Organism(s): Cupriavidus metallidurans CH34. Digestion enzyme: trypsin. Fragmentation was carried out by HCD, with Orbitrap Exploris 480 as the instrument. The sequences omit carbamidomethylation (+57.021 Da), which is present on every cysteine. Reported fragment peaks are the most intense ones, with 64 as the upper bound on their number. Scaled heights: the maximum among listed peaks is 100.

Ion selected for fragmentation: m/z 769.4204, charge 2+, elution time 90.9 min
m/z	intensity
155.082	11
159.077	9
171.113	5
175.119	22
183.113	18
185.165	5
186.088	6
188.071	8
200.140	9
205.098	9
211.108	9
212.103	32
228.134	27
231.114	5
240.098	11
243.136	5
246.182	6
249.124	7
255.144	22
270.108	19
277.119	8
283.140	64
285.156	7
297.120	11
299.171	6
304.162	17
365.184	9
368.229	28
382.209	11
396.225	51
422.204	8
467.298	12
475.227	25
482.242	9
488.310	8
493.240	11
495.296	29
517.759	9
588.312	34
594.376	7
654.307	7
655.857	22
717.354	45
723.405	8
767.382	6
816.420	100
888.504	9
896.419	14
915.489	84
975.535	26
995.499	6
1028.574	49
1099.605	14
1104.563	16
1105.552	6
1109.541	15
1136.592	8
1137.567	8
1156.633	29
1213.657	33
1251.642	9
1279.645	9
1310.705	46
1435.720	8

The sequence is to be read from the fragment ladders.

A neutral mass of 1536.826 Da follows from the precursor at m/z 769.4204 with charge 2+.

y ions in order from the C-terminus, measured from water plus a proton (19.018):
y1 175.119: +156.101 = R
y2 304.162: +129.043 = E
y4 475.227: +171.065 = a gap that may be G + N (this step gives no order)
y5 588.312: +113.085 = L/I
y6 717.354: +129.042 = E
y7 816.420: +99.066 = V
y8 915.489: +99.069 = V
y9 1028.574: +113.085 = L/I
y10 1099.605: +71.031 = A
y11 1156.633: +57.028 = G
y12 1213.657: +57.024 = G
y13 1310.705: +97.048 = P
Remaining mass between the last y ion and MH+: 227.13 = a gap that may be A + R, or L/I + N, or Q + V (this step gives no order)

Take a proton (1.007) as the start and read the b series from the N-terminus:
b2 228.134: +227.127 = a gap that may be A + R, or L/I + N, or Q + V (this step gives no order)
b4 382.209: +154.075 = a gap that may be G + P (this step gives no order)

That gives {227.127}PGGALVVEL{171.065}ER; these steps do not settle the rest. Mass does not tell L from I, so L stands for either.

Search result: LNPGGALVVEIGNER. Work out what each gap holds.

227.127: LN, 227.127 by calculation
171.065: GN, 171.064 by calculation
Total: 1536.826 Da calculated, 1536.826 Da from the precursor.

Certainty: 99%
Marked peaks: 155.082 (int PG) | 171.113 (int IG) | 175.119 (y1) | 186.088 (int GGA) | 200.140 (a2) | 211.108 (b2-NH3) | 212.103 (int NP) | 228.134 (b2) | 243.136 (int EI) | 283.140 (int PGGA) | 285.156 (int IGN) | 299.171 (int GGAL) | 304.162 (y2) | 365.184 (b4-NH3) | 382.209 (b4) | 396.225 (int PGGAL) | 422.204 (b5-NH3) | 475.227 (y4) | 493.240 (b6-NH3) | 495.296 (int PGGALV) | 588.312 (y5) | 655.857 (y13^2) | 717.354 (y6) | 816.420 (y7) | 915.489 (y8) | 1028.574 (y9) | 1099.605 (y10) | 1156.633 (y11) | 1213.657 (y12) | 1310.705 (y13)
Apparently also in the isolation window: GTEFESASLEEIVK [z=2] - 159.077 (b2) | 246.182 (y2) | 488.310 (y4) | 888.504 (y8) | 975.535 (y9) | 1251.642 (y11)